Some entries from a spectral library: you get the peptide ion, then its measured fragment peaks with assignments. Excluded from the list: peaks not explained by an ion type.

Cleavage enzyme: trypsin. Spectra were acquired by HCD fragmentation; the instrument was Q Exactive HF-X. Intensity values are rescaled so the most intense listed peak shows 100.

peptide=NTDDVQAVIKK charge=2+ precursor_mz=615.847
[
(1015.594, 85) = y(9)
(900.565, 34) = y(8)
(686.466, 42) = y(6)
(607.335, 46) = parent-NH3(2+)
(275.212, 39) = y(2)
(216.101, 62) = b(2)
(188.105, 67) = a(2)
(147.115, 99) = y(1)
(130.088, 41) = y(1)-NH3
(129.104, 100) = y(1)-H2O
]
ID confidence: high